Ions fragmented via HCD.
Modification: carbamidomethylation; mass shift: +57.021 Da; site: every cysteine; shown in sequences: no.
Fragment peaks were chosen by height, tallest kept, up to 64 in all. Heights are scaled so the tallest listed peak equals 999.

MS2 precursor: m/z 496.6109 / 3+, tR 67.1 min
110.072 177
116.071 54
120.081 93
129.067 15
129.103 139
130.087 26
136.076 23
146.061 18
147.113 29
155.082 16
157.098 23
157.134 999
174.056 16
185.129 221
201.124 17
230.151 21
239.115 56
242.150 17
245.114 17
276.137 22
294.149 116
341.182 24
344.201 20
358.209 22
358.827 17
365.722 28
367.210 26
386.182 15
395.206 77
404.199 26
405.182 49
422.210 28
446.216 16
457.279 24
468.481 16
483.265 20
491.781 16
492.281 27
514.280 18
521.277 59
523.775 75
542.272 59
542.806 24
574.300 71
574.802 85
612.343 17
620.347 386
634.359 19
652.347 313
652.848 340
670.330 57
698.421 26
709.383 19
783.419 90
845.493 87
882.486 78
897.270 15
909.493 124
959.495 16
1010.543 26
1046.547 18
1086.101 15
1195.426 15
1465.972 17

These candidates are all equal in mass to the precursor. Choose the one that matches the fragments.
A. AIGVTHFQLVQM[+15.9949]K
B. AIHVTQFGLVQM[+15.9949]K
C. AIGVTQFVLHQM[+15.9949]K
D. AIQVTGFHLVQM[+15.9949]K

Result: A, AIGVTHFQLVQM[+15.9949]K. A count of matched b and y ions gives 12 for A, 7 for B, 9 for C and 7 for D.

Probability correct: 0.99
Fragment matches: y1 = 147.113, y2 = 294.149, y3 = 422.210, y4 = 521.277, y5 = 634.359, y7 = 909.493, y8 = 1046.547, y8 2+ = 523.775, y9 2+ = 574.300, y11 2+ = 652.347, b2 = 185.129, b3 = 242.150, y1-H2O = 129.103, y1-NH3 = 130.087, y2-CH4SO = 230.151, y2-H2O = 276.137, y3-CH4SO = 358.209, y3-H2O = 404.199, y3-NH3 = 405.182, y4-CH4SO = 457.279, y6-CH4SO = 698.421, y7-CH4SO = 845.493, y8-CH4SO 2+ = 491.781, y11-CH4SO 2+ = 620.347, a2 = 157.134, internal-GV = 157.098, internal-VT = 201.124, internal-TH = 239.115, internal-THF = 386.182, internal-GVTH = 395.206, immonium H = 110.072, immonium F = 120.081, y9 2+ 13C = 574.802, y11 2+ 13C = 652.848